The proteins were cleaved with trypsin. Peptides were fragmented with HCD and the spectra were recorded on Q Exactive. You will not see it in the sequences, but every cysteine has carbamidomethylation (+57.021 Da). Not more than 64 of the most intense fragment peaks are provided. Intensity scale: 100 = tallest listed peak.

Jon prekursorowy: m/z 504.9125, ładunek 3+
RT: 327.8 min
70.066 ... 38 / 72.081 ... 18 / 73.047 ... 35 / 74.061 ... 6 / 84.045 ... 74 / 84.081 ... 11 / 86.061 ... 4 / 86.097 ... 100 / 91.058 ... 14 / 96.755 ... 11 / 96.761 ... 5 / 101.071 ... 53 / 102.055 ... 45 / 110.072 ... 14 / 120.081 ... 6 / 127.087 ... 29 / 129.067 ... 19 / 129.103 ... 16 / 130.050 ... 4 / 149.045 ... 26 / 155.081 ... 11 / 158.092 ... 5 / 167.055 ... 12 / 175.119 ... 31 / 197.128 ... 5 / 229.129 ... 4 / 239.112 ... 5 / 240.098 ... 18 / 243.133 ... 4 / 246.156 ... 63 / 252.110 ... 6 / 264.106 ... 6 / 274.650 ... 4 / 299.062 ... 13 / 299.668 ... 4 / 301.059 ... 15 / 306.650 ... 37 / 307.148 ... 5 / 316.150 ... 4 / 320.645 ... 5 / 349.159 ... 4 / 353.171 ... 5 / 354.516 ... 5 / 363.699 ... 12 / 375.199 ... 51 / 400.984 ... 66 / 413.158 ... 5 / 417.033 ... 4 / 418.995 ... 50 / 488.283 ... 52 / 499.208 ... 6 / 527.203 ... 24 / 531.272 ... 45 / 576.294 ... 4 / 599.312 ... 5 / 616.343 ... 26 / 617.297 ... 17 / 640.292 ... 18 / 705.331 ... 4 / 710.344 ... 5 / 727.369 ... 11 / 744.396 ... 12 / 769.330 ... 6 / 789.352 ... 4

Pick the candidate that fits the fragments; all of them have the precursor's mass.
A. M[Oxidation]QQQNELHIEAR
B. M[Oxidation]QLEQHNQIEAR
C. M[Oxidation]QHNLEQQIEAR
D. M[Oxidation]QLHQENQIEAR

Answer: C

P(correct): 99%
Peak annotations:
y1 +R	175.119
y2 +A	246.156
y3 +E	375.199
y4 +I	488.283
y5 +Q	616.343
y6 +Q	744.396
b3 +M[Oxidation]QH	413.158
b4 +N	527.203
b4++	264.106
b5 +L	640.292
b5++	320.645
b6 +E	769.330
y1-NH3	158.092
y2-NH3	229.129
y5-NH3	599.312
y5-H2O++	299.668
y6-NH3	727.369
y6-H2O++	363.699
b3-CH4SO	349.159
b6-CH4SO	705.331
a4	499.208
Imm-E-H2O	84.045
Imm-L/I	86.097
Imm-Q	101.071
Imm-E	102.055
Imm-H	110.072